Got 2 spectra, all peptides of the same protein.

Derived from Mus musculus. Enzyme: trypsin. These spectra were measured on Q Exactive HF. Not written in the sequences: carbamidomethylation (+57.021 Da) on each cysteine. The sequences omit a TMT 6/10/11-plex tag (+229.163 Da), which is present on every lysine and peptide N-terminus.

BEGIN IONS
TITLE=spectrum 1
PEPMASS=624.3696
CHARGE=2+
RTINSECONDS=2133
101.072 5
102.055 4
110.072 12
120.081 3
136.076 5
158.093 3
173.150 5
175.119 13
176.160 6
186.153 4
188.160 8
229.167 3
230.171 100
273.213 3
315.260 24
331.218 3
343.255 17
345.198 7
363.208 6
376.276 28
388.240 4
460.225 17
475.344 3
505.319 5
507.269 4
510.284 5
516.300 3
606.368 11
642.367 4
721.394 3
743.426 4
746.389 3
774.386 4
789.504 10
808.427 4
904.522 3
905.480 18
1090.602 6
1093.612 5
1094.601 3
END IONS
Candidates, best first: {"LPSDTEK": "secure"}
Assigned peaks:
376.28 y1+
505.32 y2+
606.37 y3+
721.39 y4+
808.43 y5+
905.48 y6+
343.26 b1+
642.37 b4+
315.26 a1+
102.06 imm(E)
230.17 whole tag

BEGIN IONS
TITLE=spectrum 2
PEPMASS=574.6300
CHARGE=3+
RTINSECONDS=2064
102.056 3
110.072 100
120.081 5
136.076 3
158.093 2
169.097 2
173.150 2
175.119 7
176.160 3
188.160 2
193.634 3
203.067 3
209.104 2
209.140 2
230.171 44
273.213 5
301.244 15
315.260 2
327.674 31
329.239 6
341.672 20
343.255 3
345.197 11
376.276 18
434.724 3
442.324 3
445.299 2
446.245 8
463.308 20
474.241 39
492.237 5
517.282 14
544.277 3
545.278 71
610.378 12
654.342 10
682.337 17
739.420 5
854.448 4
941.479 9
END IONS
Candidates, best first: {"DEAHVSDEFSK": "secure"}
Assigned peaks:
376.28 y1+
463.31 y2+
610.38 y3+
739.42 y4+
854.45 y5+
941.48 y6+
345.20 b1+
474.24 b2+
545.28 b3+
682.34 b4+
341.67 b4++
434.72 b6++
492.24 b7++
445.30 y2-H2O+
446.25 a2+
517.28 a3+
654.34 a4+
203.07 internal SD
209.10 internal AH
102.06 imm(E)
110.07 imm(H)
120.08 imm(F)
230.17 whole tag

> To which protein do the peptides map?
Reticulon-4 (Rtn4, Q99P72).

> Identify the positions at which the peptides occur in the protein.
DEAHVSDEFSK (900-910), LPSDTEK (951-957).

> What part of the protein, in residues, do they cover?
The peptides include 18 of the 1162 residues of the protein (2%).